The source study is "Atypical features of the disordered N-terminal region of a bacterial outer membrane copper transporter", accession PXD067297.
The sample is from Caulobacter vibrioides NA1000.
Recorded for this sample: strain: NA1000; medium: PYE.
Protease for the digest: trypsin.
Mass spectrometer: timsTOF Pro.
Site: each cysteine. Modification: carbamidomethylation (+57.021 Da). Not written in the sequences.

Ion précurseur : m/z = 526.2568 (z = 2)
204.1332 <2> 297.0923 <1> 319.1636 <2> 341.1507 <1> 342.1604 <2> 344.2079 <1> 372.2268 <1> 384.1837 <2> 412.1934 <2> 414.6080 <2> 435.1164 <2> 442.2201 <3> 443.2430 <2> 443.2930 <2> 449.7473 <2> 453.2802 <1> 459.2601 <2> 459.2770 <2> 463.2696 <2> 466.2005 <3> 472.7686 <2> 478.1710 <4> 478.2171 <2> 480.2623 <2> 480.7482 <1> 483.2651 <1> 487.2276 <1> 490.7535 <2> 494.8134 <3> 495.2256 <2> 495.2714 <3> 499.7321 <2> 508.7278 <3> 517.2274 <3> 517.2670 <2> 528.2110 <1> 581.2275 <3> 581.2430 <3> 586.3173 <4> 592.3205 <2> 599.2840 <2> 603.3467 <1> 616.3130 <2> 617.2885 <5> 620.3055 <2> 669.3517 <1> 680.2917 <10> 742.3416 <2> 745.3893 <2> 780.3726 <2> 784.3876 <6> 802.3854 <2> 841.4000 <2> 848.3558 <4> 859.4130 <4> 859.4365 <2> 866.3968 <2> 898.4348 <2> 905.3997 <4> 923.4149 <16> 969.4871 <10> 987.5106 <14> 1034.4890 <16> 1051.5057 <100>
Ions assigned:
m/z 204.1332: y2
m/z 319.1636: y3
m/z 372.2268: b4
m/z 453.2802: b5-H2O
m/z 466.2005: y4
m/z 517.2274: y5-CH4SO
m/z 581.2275: y5
m/z 586.3173: b6
m/z 680.2917: y6
m/z 784.3876: b8-CH4SO
m/z 859.4130: y9-CH4SO
m/z 866.3968: y8
m/z 905.3997: b9
m/z 923.4149: y9
m/z 1051.5057: prec
Best match: KGSVVDM(+15.99)DGK [0.99]
Formula: C42H74N12O17S
Mass error: -2.4 ppm
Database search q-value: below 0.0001
Precursor neutral mass: 1050.499 Da